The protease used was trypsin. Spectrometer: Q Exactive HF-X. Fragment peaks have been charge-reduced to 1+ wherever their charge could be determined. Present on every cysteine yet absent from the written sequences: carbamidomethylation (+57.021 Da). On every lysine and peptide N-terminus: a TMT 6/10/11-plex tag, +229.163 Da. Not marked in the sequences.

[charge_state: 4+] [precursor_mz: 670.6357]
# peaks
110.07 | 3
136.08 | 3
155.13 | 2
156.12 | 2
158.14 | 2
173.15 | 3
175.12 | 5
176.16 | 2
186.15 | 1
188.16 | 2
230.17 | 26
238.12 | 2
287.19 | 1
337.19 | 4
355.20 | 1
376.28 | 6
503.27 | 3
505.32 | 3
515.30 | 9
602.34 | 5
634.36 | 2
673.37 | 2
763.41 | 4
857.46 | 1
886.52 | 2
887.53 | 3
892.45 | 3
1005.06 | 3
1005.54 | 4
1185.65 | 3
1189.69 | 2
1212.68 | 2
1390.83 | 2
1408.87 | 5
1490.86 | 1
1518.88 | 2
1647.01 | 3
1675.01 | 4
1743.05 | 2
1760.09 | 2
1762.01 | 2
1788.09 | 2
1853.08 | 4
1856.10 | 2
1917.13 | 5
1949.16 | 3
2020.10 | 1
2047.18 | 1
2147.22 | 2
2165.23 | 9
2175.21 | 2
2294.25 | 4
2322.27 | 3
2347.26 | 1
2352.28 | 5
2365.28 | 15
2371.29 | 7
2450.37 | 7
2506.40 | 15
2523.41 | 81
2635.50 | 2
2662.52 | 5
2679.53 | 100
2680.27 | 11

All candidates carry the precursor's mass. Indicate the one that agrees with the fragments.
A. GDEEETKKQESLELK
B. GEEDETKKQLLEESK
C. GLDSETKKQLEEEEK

The answer is C.

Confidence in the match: 99%
Marked peaks: 376.28 y1, 505.32 y2, 634.36 y3, 763.41 y4, 892.45 y5, 1005.54 y6, 503.27 y6^2+, 1490.86 y8, 1949.16 y10, 2165.23 y12, 287.19 b1, 515.30 b3, 602.34 b4, 1189.69 b7, 1675.01 b9, 1788.09 b10, 1917.13 b11, 2175.21 b13, 2147.22 y12-H2O, 1647.01 a9, 1760.09 a10, 2679.53 precursor, 230.17 cleaved tag